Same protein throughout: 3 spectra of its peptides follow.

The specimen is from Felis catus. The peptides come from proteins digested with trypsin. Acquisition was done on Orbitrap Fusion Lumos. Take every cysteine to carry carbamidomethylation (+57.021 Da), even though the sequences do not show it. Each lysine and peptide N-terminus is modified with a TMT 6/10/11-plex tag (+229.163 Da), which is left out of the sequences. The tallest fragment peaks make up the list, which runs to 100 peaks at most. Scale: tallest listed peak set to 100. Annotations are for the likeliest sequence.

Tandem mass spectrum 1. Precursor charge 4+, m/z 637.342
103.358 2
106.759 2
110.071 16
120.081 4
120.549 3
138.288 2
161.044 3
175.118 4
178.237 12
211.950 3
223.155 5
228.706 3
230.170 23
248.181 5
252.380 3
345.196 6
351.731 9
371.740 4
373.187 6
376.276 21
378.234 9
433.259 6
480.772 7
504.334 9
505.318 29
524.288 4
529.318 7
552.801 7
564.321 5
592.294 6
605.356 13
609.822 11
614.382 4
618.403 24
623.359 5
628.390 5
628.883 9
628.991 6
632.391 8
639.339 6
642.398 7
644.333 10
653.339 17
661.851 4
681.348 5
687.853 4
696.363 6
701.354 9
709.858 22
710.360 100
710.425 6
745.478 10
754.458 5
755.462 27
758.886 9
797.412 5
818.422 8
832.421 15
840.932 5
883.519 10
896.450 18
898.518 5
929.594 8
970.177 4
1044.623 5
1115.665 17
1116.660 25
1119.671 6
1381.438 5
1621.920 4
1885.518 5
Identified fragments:
y1 +K 376.28
y2 +E 505.32
y3 +L 618.40
y4 +H 755.46
y4^2 378.23
y5 +Q 883.52
y7^2 +PF 564.32
b2^2 +KD 351.73
b4^2 +EE 480.77
b5^2 +S 524.29
b6^2 +G 552.80
b8^2 +GG 609.82
b9^2 +S 653.34
b10^2 +N 710.36
b11^2 +P 758.89
b12^2 +F 832.42
b13^2 +Q 896.45
b15^3 +HL 681.35
y5-H2O^2 433.26
b9-H2O^2 644.33
b10-H2O^2 701.35
int. PFQ 373.19
Imm-H 110.07
Imm-F 120.08
whole tag 230.17
Suggested sequence: KDEESGGGSNPFQHLEK (99%)

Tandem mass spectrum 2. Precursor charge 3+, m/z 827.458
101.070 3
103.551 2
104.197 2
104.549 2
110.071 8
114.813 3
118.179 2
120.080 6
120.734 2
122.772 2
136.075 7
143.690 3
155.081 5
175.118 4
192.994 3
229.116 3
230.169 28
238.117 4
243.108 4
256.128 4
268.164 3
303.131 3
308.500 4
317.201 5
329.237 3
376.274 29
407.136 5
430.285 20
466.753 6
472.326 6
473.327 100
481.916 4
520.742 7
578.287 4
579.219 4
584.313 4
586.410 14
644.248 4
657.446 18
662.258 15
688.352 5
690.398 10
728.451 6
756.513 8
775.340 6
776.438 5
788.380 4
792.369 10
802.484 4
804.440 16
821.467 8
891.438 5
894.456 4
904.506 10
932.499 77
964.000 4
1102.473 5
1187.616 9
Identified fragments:
y1 +K 376.27
y2 +P 473.33
y3 +L 586.41
y4 +A 657.45
y5 +V 756.51
b1 +S 317.20
b2 +L 430.29
b4 +PY 690.40
b5 +N 804.44
b6 +Q 932.50
b9 +PGT 1187.62
a6 904.51
int. PG 155.08
int. PGT-H2O 238.12
int. NQ 243.11
int. PGT 256.13
int. PGTCY 579.22
Imm-Q 101.07
Imm-Y 136.08
whole tag 230.17
Suggested sequence: SLPYNQPGTCYTLVALPK (99%)

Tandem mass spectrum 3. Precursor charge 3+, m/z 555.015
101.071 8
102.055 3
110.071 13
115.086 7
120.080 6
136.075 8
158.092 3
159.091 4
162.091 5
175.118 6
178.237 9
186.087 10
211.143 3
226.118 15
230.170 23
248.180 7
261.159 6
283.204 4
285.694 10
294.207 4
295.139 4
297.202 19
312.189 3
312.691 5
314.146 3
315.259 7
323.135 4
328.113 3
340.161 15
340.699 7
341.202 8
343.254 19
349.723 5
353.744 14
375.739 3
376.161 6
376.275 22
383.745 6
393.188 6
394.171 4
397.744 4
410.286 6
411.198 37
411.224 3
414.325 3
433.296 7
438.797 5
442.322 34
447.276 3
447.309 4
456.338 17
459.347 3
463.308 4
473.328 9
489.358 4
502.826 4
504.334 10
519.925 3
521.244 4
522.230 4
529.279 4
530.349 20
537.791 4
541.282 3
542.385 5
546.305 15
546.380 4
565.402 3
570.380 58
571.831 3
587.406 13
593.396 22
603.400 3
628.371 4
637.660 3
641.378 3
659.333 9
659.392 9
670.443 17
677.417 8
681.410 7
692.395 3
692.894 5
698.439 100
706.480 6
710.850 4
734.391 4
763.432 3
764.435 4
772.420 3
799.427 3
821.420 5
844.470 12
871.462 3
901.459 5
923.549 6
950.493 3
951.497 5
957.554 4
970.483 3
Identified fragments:
y1 +K 376.28
y2 +P 473.33
y3 +G 530.35
y4 +E 659.39
y6 +GQ 844.47
y7 +L 957.55
b1 +I 343.25
b2 +L 456.34
b3 +H 593.40
b3^2 297.20
b4 +L 706.48
b4^2 353.74
b5^2 +L 410.29
b6^2 +G 438.80
b7^2 +Q 502.83
y4-H2O 641.38
a1 315.26
a3 565.40
Imm-Q 101.07
Imm-E 102.06
Imm-H 110.07
whole tag 230.17
Suggested sequence: ILHLLGQEGPK (99%)

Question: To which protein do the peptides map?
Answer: Coatomer subunit gamma (COPG1, A0ABI7WWC1).

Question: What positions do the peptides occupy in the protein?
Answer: KDEESGGGSNPFQHLEK (8-24), ILHLLGQEGPK (455-465), SLPYNQPGTCYTLVALPK (697-714).

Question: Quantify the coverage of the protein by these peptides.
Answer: Coverage 5% (46/905 residues).